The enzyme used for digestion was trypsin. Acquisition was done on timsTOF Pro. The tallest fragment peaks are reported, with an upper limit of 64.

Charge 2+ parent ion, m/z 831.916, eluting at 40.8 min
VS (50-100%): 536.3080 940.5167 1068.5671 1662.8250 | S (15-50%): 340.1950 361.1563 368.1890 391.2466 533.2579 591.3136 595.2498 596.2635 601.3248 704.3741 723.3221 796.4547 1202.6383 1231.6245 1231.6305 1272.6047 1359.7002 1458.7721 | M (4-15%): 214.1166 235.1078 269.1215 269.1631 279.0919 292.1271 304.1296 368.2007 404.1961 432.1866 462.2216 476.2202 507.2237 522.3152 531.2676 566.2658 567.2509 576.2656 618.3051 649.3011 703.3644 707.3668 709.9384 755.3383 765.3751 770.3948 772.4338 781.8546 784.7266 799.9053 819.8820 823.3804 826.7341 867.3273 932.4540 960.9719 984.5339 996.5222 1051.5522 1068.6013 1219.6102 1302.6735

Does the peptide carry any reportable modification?
Yes, it bears oxidation on M2.

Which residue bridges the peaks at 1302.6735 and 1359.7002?
That is a gap of 57.0267, so it matches glycine (G) (residue mass 57.0215).

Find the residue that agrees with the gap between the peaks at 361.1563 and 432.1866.
Delta = 71.0303; match: alanine (A) (residue mass 71.0371).

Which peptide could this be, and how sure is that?
GM[Oxidation]VGAYQGSFIFLEK 0.99

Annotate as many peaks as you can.
292.1271: int(GAY)
304.1296: b3
361.1563: b4
404.1961: a5
432.1866: b5
536.3080: y4
595.2498: b6
723.3221: b7
796.4547: y6
940.5167: y8
1051.5522: y9-NH3
1068.5671: y9
1231.6305: y10
1302.6735: y11
1359.7002: y12
1458.7721: y13
1662.8250: prec

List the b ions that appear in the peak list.
b3, b4, b5, b6 and b7.